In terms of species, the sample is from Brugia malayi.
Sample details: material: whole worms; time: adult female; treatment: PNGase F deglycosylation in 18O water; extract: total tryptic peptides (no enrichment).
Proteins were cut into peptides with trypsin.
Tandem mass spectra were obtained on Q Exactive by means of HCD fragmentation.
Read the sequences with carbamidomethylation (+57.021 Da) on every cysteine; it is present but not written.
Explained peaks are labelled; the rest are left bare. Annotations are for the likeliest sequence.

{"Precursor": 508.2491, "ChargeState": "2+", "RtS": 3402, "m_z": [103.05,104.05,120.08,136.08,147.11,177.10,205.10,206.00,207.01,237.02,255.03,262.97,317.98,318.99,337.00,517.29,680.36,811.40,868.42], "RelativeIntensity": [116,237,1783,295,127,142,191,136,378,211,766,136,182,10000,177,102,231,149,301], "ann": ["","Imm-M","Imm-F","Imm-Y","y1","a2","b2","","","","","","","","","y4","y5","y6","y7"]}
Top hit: FGMYEQLK
Confidence in the match: near certain
Chemical formula: C47H70N10O13S
Mass error: -0.8 ppm
Bonds covered: 5 of 7
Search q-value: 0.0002
Protein: Bm5009 (bma-slc-25a10, A0A0K0JH57)
Position in protein: 93-100
Organism: Brugia malayi
Observed mass: 1014.484 Da
Order not shown by the fragments: E5-L7